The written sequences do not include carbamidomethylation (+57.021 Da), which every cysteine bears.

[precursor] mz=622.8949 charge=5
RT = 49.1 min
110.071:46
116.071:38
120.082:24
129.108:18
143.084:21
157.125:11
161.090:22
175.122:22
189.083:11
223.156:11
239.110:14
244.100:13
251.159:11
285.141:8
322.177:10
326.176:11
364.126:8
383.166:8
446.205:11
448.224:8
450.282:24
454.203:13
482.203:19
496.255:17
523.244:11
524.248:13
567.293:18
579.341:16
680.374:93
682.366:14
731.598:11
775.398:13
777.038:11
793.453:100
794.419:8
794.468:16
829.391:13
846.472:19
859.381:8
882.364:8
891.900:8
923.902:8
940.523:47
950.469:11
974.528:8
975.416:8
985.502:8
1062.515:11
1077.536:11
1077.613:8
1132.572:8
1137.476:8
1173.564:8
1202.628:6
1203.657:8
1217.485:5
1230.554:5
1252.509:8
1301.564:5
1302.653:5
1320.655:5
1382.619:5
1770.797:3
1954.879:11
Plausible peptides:
  STAGDTHLGGEDFDNRM(ox)VNHFITEFKR (prob. 0.60)
Interpreted peaks: {"175.12": "y1", "450.28": "y3", "680.37": "y5", "793.45": "y6", "940.52": "y7", "985.50": "y15++", "161.09": "a2", "110.07": "immonium H", "120.08": "immonium F"}

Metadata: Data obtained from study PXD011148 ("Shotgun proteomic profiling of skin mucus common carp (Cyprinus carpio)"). This sample is of Cyprinus carpio origin. Conditions of this sample: material: skin mucus; treatment: Ichthyophthirius multifiliis exposure by cohabitation; time: 9 days post-exposure; group: exposed 9 days. The protease here was trypsin. The mass spectrometer used for acquisition was TripleTOF 5600.